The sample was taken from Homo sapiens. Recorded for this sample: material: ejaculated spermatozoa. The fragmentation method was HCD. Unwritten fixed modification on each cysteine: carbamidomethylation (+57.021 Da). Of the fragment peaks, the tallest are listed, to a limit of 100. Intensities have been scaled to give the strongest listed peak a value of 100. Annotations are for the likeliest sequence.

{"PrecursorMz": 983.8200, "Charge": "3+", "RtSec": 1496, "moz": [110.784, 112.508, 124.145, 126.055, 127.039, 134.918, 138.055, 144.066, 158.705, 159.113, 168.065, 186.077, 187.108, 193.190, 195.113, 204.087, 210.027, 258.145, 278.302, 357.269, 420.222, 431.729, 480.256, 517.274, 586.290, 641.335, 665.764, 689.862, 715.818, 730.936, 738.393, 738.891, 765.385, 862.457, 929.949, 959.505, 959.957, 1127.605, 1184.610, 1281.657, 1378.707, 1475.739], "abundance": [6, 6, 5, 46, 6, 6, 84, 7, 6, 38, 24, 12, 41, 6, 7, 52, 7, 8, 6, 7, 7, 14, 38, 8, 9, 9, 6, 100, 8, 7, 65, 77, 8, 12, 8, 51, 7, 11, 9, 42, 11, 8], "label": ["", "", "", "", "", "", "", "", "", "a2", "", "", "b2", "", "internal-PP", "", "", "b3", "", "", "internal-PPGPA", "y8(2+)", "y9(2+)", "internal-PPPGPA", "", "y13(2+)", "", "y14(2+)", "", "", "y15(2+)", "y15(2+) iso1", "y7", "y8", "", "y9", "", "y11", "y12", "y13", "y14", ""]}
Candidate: SVAPSSTNVESSAEGAPPPGPAPPPATSHPR, strong
PTMs: none | Molecular formula: C126H197N37O45 | Calculated monoisotopic mass: 2948.4264 Da | Mass error: +4.0 ppm | Share of listed intensity explained: 62% | Cleavages seen: 10 of 30 | Species: Homo sapiens | Precursor neutral mass: 2948.438 Da | Residues whose order the peaks leave open: S1-V2, P4-A16, P21-A22, P25-R31